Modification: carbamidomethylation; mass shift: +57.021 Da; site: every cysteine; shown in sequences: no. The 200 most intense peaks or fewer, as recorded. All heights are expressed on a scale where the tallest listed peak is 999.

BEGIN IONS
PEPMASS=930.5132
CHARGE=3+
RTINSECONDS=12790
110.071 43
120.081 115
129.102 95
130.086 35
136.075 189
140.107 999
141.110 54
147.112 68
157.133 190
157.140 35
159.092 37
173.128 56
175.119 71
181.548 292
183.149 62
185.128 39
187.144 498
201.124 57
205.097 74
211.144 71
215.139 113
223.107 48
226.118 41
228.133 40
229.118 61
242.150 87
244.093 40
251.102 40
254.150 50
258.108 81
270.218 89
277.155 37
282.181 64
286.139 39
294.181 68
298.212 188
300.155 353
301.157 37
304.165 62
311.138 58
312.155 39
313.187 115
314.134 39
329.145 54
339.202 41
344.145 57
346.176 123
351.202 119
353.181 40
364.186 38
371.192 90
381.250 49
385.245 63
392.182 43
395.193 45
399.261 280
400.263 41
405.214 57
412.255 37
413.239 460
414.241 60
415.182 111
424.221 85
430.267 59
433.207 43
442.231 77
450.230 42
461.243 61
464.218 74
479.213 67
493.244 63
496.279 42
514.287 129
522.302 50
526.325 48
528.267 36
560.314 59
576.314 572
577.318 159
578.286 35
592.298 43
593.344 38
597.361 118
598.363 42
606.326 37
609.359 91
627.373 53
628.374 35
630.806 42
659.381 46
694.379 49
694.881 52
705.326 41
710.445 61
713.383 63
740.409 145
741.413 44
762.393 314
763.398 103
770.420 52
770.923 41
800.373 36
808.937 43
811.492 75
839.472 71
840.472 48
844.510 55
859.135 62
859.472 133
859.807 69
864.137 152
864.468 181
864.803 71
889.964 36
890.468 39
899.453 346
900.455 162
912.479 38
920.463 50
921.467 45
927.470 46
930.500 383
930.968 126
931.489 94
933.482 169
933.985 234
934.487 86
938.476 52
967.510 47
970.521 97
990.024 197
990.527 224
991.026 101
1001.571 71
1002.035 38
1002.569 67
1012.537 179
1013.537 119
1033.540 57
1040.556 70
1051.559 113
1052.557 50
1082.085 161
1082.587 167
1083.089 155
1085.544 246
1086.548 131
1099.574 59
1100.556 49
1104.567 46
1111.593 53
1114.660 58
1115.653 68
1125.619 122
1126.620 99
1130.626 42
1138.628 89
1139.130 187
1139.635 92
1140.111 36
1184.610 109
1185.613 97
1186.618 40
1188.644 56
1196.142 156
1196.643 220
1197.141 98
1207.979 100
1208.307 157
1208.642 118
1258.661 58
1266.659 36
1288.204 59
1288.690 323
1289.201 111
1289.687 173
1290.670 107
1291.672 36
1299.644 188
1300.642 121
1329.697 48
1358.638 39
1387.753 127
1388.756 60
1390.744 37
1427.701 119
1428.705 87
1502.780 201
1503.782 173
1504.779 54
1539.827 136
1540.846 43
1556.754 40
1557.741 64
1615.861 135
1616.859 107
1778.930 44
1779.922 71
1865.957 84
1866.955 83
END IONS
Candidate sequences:
* TLK(prop)DLK(prop)LSYLDVYLIHWPQGFK [90%]
Formula: C136H205N29O34
Cleavages seen: 19 of 21
Residues whose order the peaks leave open: T1-L2, P18-Q19
Fragment assignments:
147.112,y1
294.181,y2
351.202,y3
576.314,y5
762.393,y6
899.453,y7
450.230,y7^2
1012.537,y8
1125.619,y9
1288.690,y10
1387.753,y11
694.379,y11^2
1502.780,y12
1615.861,y13
1778.930,y14
889.964,y14^2
1865.957,y15
933.482,y15^2
990.024,y16^2
1082.085,y17^2
1138.628,y18^2
1196.142,y19^2
1288.204,y20^2
859.135,y20^3
215.139,b2
399.261,b3
514.287,b4
627.373,b5
811.492,b6
129.102,y1-H2O
130.086,y1-NH3
277.155,y2-NH3
381.250,b3-H2O
496.279,b4-H2O
609.359,b5-H2O
187.144,a2
346.176,LSY-H2O internal
364.186,LSY internal
385.245,K(prop)LS internal
392.182,YLD internal
413.239,LK(prop)D internal
479.213,SYLD internal
526.325,LK(prop)DL internal
597.361,K(prop)DLK(prop) internal
110.071,immonium H
120.081,immonium F
136.075,immonium Y
159.092,immonium W
400.263,b3 isotope
414.241,LK(prop)D internal isotope
577.318,y5 isotope
598.363,K(prop)DLK(prop) internal isotope
628.374,b5 isotope
694.881,y11^2 isotope
763.398,y6 isotope
859.472,y20^3 isotope
859.807,y20^3 2nd isotope
890.468,y14^2 isotope
900.455,y7 isotope
933.985,y15^2 isotope
934.487,y15^2 2nd isotope
990.527,y16^2 isotope
991.026,y16^2 2nd isotope
1013.537,y8 isotope
1082.587,y17^2 isotope
1083.089,y17^2 2nd isotope
1126.620,y9 isotope
1139.130,y18^2 isotope
1139.635,y18^2 2nd isotope
1196.643,y19^2 isotope
1197.141,y19^2 2nd isotope
1289.687,y10 isotope
1388.756,y11 isotope
1503.782,y12 isotope
1504.779,y12 2nd isotope
1616.859,y13 isotope
1779.922,y14 isotope
1866.955,y15 isotope

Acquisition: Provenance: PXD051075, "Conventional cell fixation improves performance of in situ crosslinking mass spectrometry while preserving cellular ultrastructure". The study covers Escherichia coli and Homo sapiens. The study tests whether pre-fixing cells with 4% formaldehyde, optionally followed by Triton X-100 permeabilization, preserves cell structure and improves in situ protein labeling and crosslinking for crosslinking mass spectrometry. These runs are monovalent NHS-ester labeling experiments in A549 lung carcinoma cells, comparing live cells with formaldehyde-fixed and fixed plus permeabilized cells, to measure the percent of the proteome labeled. Experimental condition: strain: A549; material: cells; treatment: 4% formaldehyde fixation; dose: 1 mM labeling reagent; time: 30 min labeling; medium: Ham's F-12K with 10% FBS. Cleavage enzyme: trypsin. Acquisition: HCD on Orbitrap Eclipse.